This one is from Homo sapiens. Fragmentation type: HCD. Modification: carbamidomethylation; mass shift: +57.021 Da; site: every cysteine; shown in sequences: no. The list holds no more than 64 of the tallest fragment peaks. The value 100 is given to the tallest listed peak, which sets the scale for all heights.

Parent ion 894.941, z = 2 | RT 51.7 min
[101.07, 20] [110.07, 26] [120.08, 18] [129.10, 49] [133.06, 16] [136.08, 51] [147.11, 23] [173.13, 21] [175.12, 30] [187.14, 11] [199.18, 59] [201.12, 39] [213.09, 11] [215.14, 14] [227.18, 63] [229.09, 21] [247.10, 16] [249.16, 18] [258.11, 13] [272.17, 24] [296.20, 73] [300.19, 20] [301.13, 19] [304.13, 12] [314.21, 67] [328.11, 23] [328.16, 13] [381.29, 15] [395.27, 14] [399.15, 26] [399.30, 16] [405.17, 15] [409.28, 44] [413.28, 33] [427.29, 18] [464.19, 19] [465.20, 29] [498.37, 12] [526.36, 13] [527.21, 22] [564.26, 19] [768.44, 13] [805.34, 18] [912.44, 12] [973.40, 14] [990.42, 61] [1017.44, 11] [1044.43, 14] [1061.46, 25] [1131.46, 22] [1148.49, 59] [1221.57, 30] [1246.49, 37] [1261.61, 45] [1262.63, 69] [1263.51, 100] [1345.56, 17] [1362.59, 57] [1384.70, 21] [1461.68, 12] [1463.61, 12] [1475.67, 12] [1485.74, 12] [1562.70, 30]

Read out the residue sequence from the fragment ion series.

The 2+ precursor at m/z 894.941 corresponds to a neutral mass of 1787.867 Da.

y-ion series, C-terminus onward, starting at 19.018 (water plus a proton):
y1 133.06: +114.04 = N
y2 247.10: +114.04 = N
y3 304.13: +57.03 = G
y4 405.17: +101.04 = T
y(n) 805.34: +400.17 = a gap that this step does not resolve
y(n) 990.42: +185.08 = tentatively A + N, or G + Q, order unknown
y(n) 1061.46: +71.04 = A
y(n) 1148.49: +87.03 = S
y(n) 1263.51: +115.02 = D
y(n) 1362.59: +99.08 = V
y(n) 1475.67: +113.08 = L/I
y(n) 1562.70: +87.03 = S
Going from the last y ion to the whole peptide (MH+): 226.17 = perhaps L/I + L/I

b series, N-terminal residue first, counted from a proton (1.007):
b2 227.18: +226.17 = perhaps L/I + L/I
b3 314.21: +87.03 = S
b4 427.29: +113.08 = L/I
b5 526.36: +99.07 = V
b(n) 1384.70: +858.34 = a gap that this step does not resolve
b(n) 1485.74: +101.04 = T
MH+ less water exceeds the last b ion by 285.12, corresponding to tentatively E + R, order unknown

The steps fix [226.17 Da]SLVDSA[185.08 Da][400.17 Da]TGNN, where a mass stands for residues that they leave open. I and L are not distinguished.

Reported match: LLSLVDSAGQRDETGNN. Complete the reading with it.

- LL: calculated 226.168, observed 226.17
- GQ: calculated 185.080, observed 185.08
- RDE: calculated 400.171, observed 400.17
The peptide's calculated mass is 1787.865 Da.

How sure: 99%
Ions assigned: 101.07 -> Imm-Q | 133.06 -> y1 | 173.13 -> internal-LS-CO | 199.18 -> a2 | 201.12 -> internal-LS | 227.18 -> b2 | 229.09 -> y2-H2O | 247.10 -> y2 | 296.20 -> b3-H2O | 300.19 -> internal-SLV | 304.13 -> y3 | 314.21 -> b3 | 399.30 -> a4 | 405.17 -> y4 | 409.28 -> b4-H2O | 413.28 -> internal-LSLV | 427.29 -> b4 | 498.37 -> a5 | 526.36 -> b5 | 805.34 -> y7 | 973.40 -> y9-NH3 | 990.42 -> y9 | 1044.43 -> y10-NH3 | 1061.46 -> y10 | 1131.46 -> y11-NH3 | 1148.49 -> y11 | 1246.49 -> y12-NH3 | 1263.51 -> y12 | 1345.56 -> y13-NH3 | 1362.59 -> y13 | 1384.70 -> b13 | 1475.67 -> y14 | 1485.74 -> b14 | 1562.70 -> y15